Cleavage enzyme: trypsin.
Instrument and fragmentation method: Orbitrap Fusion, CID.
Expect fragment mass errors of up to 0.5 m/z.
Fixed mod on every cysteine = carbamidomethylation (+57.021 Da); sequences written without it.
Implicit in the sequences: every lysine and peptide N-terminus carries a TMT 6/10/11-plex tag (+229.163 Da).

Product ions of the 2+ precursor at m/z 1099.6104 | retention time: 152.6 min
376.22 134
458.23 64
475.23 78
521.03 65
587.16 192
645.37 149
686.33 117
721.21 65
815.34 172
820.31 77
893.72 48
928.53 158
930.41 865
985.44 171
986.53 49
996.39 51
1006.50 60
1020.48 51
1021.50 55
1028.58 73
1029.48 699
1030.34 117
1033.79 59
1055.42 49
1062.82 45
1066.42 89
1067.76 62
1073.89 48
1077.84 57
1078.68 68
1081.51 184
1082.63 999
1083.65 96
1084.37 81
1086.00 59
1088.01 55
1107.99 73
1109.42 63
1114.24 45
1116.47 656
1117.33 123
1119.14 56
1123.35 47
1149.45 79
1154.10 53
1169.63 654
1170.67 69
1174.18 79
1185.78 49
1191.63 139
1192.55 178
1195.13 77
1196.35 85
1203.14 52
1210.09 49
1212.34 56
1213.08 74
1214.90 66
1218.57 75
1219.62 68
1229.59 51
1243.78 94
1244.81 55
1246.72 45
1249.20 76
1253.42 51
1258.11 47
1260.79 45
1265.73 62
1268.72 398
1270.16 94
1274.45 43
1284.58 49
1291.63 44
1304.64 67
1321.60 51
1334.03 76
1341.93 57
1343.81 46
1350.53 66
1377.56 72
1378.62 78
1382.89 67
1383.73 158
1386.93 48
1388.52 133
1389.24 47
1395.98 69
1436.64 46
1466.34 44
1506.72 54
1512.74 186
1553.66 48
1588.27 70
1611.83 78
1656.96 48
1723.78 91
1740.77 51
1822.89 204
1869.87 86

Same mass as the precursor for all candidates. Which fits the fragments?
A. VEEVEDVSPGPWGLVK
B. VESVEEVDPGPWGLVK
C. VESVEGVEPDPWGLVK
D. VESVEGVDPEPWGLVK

Result: A, VEEVEDVSPGPWGLVK. How many b and y ions match? 24 for A, 14 for B, 11 for C and 11 for D.

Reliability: almost certain
Marked peaks:
376.22: y1
475.23: y2
587.16: b3
645.37: y4
686.33: b4
815.34: b5
928.53: y6
930.41: b6
985.44: y7
986.53: y7 isotope
1029.48: b7
1030.34: b7 isotope
1082.63: y8
1083.65: y8 isotope
1116.47: b8
1117.33: b8 isotope
1169.63: y9
1170.67: y9 isotope
1268.72: y10
1383.73: y11
1512.74: y12
1553.66: b12
1611.83: y13
1723.78: b14
1822.89: b15
1869.87: y15